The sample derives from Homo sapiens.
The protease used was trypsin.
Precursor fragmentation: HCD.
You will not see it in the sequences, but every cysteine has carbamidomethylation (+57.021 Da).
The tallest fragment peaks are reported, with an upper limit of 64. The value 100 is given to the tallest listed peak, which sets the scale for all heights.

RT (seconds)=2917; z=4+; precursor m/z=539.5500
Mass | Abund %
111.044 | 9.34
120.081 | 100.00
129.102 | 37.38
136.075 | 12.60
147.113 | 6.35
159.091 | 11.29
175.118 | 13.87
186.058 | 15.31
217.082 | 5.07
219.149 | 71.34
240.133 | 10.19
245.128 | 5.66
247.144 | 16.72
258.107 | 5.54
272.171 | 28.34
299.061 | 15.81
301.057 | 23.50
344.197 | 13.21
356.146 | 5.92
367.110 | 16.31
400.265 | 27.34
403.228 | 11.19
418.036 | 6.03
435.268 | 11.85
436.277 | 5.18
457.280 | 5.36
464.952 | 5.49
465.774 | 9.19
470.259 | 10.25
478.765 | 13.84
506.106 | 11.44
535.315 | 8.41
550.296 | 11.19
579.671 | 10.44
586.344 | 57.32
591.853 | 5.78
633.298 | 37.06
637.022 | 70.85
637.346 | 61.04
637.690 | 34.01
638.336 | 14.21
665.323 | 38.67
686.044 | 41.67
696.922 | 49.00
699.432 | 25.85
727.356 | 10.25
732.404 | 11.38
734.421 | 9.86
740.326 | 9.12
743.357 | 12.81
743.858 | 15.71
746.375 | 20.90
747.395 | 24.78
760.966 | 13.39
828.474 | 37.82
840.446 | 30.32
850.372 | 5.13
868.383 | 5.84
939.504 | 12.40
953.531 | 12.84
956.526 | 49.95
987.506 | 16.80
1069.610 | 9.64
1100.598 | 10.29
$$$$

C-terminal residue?
Arginine (R).

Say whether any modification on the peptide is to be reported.
No modification to report.

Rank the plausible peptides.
{"VFGDSEKPLLIQELWKPR": "90%"}

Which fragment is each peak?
{"immonium F": 120.08, "immonium W": 159.09, "y1": 175.12, "internal SE": 217.08, "a2": 219.15, "b2": 247.14, "internal QE": 258.11, "y2": 272.17, "y3": 400.27, "y11^3+": 464.95, "y7-NH3^2+": 470.26, "y7^2+": 478.77, "y8^2+": 535.32, "y14^3+": 579.67, "y4": 586.34, "y9^2+": 591.85, "y16^3+": 637.02, "y17^3+": 686.04, "y11^2+": 696.92, "y5": 699.43, "y12^2+": 760.97, "y6": 828.47, "y7-NH3": 939.50, "y7": 956.53, "y8": 1069.61}